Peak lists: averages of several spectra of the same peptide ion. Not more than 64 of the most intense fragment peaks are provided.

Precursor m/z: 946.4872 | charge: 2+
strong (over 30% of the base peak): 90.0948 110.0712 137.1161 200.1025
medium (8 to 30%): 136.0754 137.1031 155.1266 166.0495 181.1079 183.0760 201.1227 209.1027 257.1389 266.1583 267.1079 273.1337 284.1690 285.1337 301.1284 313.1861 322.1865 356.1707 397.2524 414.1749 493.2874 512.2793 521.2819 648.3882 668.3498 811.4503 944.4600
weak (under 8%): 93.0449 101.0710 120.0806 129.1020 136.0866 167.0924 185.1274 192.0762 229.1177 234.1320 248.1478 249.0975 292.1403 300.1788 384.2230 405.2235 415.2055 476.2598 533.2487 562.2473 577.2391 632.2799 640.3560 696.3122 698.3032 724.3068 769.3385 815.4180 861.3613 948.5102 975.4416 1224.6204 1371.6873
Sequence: AQIAHFFEHYK[Label:13C(6)15N(2)]DLEK[Label:13C(6)15N(2)] [99%]
Modifications: a heavy SILAC label on K11 and a heavy SILAC label on K15
Chemical formula: C76[13C]12H126N18[15N]4O24
Theoretical neutral mass: 1890.9599 Da
Matched intensity: 80%
Protein: Inorganic pyrophosphatase (ppa, P0A7A9)
Residues: 133-147
Order not shown by the fragments: A1-Q2
Marked peaks:
* 155.1266 = y1
* 284.1690 = y2
* 397.2524 = y3
* 512.2793 = y4
* 648.3882 = y5
* 811.4503 = y6
* 948.5102 = y7
* 1224.6204 = y9
* 1371.6873 = y10
* 200.1025 = b2
* 313.1861 = b3
* 384.2230 = b4
* 521.2819 = b5
* 668.3498 = b6
* 815.4180 = b7
* 944.4600 = b8
* 137.1161 = y1-H2O
* 266.1583 = y2-H2O
* 183.0760 = b2-NH3
* 493.2874 = a5
* 640.3560 = a6
* 181.1079 = int(AH-CO)
* 185.1274 = int(IA)
* 201.1227 = int(DL-CO)
* 209.1027 = int(AH)
* 229.1177 = int(DL)
* 249.0975 = int(EH-H2O)
* 257.1389 = int(HF-CO)
* 267.1079 = int(EH)
* 273.1337 = int(HY-CO)
* 285.1337 = int(HF)
* 300.1788 = int(YK[Label:13C(6)15N(2)])
* 301.1284 = int(HY)
* 322.1865 = int(IAH)
* 356.1707 = int(AHF)
* 414.1749 = int(FEH)
* 415.2055 = int(YK[Label:13C(6)15N(2)]D)
* 577.2391 = int(FEHY)
* 101.0710 = Imm-Q
* 110.0712 = Imm-H
* 120.0806 = Imm-F
* 136.0754 = Imm-Y

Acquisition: This one is from Escherichia coli. The method of fragmentation was HCD.